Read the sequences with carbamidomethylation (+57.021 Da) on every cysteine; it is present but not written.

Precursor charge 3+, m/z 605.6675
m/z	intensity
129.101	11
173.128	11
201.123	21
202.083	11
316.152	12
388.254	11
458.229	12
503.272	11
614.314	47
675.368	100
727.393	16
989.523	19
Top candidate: VTDINAIVSNLATDAVAK
How sure: 90%
Modified residues: none
Share of listed intensity explained: 92%
Bond coverage: 7 of 17
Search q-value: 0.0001
Protein: Neuropeptide (NEZAVI_LOCUS15768, A0A9P0MZJ6)
Protein positions: 46-63
Labelled peaks: y4 (388.254), y7 (675.368), y10 (989.523), b2 (201.123), b3 (316.152), b6 (614.314), b7 (727.393), y1-18 (129.101), a2 (173.128), SN internal (202.083)

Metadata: The biological material was derived from Nezara viridula. The sample: material: salivary glands; sex and stage: mature female; extract: soluble protein extract, trypsin digest. Proteins were subjected to digestion with trypsin. Mass spectrometer used: Q Exactive Plus.